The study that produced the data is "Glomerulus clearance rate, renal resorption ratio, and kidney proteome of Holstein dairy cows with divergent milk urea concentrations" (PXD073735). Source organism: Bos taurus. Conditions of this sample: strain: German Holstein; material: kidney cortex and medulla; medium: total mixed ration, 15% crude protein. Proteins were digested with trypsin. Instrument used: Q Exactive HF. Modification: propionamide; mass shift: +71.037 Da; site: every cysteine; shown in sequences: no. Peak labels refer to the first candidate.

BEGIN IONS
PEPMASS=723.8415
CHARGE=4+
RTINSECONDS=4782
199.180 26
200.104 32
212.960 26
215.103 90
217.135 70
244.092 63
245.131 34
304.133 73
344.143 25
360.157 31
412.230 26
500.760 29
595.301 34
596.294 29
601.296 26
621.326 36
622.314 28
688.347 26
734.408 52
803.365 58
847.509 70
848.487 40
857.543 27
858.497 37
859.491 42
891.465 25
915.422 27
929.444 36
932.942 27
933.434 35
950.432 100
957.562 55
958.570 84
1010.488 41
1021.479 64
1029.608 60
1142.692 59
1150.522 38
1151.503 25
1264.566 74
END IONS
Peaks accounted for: 215.103 is b2, 344.143 is b3, 360.157 is int PFD, 412.230 is y4, 601.296 is int PFDQI, 688.347 is y6, 803.365 is y7, 915.422 is b8, 932.942 is y16^2, 950.432 is y8, 1010.488 is b9-18, 1021.479 is y9, 1150.522 is y10, 1264.566 is y11
Likeliest peptide: VDEFVTHSLPFDQINEAFDLM[+31.9898]HAGK
Confidence: low
Precursor neutral mass: 2891.337 Da